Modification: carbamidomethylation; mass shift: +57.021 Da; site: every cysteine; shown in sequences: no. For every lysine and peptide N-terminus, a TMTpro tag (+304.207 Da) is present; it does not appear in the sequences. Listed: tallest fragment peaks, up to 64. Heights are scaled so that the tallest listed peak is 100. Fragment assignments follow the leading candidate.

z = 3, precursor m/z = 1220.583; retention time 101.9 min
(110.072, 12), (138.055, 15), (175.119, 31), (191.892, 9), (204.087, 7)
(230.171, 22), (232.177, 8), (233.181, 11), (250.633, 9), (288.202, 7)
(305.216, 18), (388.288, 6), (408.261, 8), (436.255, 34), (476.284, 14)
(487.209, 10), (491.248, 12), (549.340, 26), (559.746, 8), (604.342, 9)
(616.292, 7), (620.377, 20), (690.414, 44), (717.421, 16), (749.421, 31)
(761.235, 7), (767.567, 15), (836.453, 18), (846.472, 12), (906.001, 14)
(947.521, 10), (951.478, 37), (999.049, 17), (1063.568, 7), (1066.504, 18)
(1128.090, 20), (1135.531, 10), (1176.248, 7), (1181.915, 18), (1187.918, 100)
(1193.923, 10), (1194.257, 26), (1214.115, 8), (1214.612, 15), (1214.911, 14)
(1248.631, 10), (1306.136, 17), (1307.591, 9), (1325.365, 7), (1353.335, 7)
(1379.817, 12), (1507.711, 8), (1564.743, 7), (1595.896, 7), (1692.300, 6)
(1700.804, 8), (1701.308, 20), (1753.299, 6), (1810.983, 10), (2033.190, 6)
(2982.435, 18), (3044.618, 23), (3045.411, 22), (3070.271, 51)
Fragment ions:
- y1, 175.119
- y2, 288.202
- tag ion, 305.216
- a1, 408.261
- b1, 436.255
- y4, 476.284
- b2, 549.340
- y5, 604.342
- b3, 620.377
- y9^2+, 690.414
- y6, 717.421
- b4, 749.421
- b5, 836.453
- y7, 846.472
- y13^2+, 906.001
- y8, 947.521
- b6, 951.478
- y15^2+, 999.049
- y16^2+, 1063.568
- b7, 1066.504
- y17^2+, 1128.090
- b8-98, 1135.531
- precursor-98^3+, 1187.918
- y19^2+, 1214.115
- y19^2+ isotope, 1214.612
- precursor-17^3+, 1214.911
- y20-98^2+, 1248.631
- y21-98^2+, 1306.136
- y9, 1379.817
- y11, 1595.896
- y13, 1810.983
Match: MLAESDDS(ph)GDEESVSQTDKTELQSTLR, probability 0.99
PTMs: phosphorylation on S8
Calculated monoisotopic mass: 3658.7054 Da
Explained intensity: 59%
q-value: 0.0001
Precursor neutral mass: 3658.727 Da
Residues whose order the peaks leave open: G9-D10, S13-V14, S15-Q16, T17-D18, S24-T25

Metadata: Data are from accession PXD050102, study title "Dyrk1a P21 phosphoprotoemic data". In terms of species, the sample is from Mus musculus. Sample details: material: whole brain; time: postnatal day 21; extract: phosphopeptide immunoaffinity enrichment. Peptides were generated by digestion with trypsin. MS/MS on Orbitrap Fusion, fragmentation by HCD.